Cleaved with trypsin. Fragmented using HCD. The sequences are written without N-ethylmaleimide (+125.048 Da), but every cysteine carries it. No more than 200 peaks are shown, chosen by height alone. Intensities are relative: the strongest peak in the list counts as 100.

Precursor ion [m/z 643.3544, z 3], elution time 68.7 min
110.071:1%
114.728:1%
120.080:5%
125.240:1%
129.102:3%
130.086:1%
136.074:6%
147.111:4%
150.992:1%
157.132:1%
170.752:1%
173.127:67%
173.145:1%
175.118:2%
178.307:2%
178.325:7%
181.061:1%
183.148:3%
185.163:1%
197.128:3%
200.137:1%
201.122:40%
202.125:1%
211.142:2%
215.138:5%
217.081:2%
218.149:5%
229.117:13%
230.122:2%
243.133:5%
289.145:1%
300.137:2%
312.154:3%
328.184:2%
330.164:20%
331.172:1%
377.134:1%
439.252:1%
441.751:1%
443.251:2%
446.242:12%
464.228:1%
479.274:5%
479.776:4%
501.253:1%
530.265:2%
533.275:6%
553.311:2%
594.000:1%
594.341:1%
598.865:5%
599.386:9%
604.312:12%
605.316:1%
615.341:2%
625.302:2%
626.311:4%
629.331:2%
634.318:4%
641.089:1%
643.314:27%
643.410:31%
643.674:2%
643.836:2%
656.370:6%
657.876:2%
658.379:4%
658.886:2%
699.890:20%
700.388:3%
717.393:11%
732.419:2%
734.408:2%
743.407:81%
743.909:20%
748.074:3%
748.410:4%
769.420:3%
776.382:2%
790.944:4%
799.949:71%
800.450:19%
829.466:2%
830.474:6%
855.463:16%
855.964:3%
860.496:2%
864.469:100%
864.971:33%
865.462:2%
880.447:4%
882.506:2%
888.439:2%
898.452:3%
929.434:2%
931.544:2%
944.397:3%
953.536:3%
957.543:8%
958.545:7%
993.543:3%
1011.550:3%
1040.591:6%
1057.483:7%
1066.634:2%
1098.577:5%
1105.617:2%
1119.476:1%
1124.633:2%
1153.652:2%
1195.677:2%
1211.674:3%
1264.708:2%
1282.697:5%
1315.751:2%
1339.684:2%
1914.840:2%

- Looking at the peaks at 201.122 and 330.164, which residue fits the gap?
  Spacing 129.042 -> glutamate (E), residue mass 129.043.

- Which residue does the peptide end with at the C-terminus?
  Lysine [K].

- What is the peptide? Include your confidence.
  SLELSSDRPIILASPMAK (confidence 0.99)

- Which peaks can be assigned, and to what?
  864.469 y16²⁺ | 743.407 y14²⁺ | 799.949 y15²⁺ | 173.127 a2 | 201.122 b2 | 864.971 y16²⁺ M+1 | 330.164 b3 | 743.909 y14²⁺ M+1 | 699.890 y13²⁺ | 800.450 y15²⁺ M+1 | 855.463 y16-H2O²⁺ | 446.242 y4 | 604.312 y6 | 717.393 y7 | 533.275 y5 | 830.474 y8 | 656.370 y12²⁺ | 215.138 internal-LE-CO | 598.865 y11²⁺ | 218.149 y2 | 243.133 internal-LE | 1098.577 b10 | 790.944 y15-H2O²⁺ | 147.111 y1 | 855.964 y16-H2O²⁺ M+1 | 700.388 y13²⁺ M+1 | 312.154 b3-H2O | 129.102 y1-H2O | 183.148 internal-PI-CO | 888.439 b8 | 734.408 y14-H2O²⁺ | 443.251 b4 | 300.137 internal-PMA | 211.142 internal-PI | 130.086 y1-NH3 | 202.125 b2 M+1 | 200.137 y2-H2O | 605.316 y6 M+1

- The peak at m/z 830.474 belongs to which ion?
  You are looking at y8 at m/z 830.474, which corresponds to the last 8 residues (ILASPMAK), charge 1+.

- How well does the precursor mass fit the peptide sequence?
  The theoretical value, m/z 643.3556, yields a relative error of -1.8 ppm.

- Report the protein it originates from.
  Acetyltransferase component of pyruvate dehydrogenase complex (RHTO0S_08e01816g, A0A061B0V2, Rhodotorula toruloides), residues 262 to 279; it is shared, with other genes numbering 2.

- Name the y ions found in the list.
  y1, y2, y4, y5, y6, y7, y8, y11, y12, y13, y14, y15 and y16.